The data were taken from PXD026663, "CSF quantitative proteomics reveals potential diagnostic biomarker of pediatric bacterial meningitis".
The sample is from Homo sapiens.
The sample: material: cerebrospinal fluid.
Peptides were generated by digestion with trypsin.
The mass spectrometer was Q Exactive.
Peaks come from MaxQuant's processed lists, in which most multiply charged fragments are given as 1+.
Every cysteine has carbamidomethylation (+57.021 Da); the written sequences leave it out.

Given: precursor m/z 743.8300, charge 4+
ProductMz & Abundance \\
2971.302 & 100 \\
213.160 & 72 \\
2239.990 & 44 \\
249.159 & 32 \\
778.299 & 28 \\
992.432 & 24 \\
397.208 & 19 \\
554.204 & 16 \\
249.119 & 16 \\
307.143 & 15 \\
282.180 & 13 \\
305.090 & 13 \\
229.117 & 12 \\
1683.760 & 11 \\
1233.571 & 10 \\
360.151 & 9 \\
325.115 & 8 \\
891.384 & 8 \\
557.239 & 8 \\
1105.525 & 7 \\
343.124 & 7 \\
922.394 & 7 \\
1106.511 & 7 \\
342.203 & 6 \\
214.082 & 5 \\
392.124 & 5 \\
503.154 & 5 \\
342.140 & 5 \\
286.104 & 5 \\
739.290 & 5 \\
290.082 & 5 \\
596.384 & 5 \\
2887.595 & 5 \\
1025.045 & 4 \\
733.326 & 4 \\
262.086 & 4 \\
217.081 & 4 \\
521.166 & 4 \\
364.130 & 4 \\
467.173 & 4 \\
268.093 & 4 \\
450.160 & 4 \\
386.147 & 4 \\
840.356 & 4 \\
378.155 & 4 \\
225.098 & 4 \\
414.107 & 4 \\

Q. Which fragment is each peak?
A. 307.143 is y2 +CK, 467.173 is y3 +C, 554.204 is y4 +S, 778.299 is y6 +SH, 891.384 is y7 +L, 992.432 is y8 +T, 1105.525 is y9 +I, 1233.571 is y10 +Q, 1683.760 is y14, 922.394 is y15++ +C, 2239.990 is y19, 213.160 is b2 +LV, 342.203 is b3 +E, 733.326 is b7, 217.081 is internal ES, 225.098 is internal SH, 229.117 is internal VE, 282.180 is internal PAL, 305.090 is internal SGC, 386.147 is internal GCPA, 392.124 is internal SSGC, 397.208 is internal PALD, 557.239 is internal PALDC

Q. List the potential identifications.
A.
  LVESSGCPALDCPESHQITLSHSCCK	confident, 99%

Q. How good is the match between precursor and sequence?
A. Error -0.8 ppm vs. calculated m/z 743.8306.

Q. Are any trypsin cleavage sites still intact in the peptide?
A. The peptide contains none.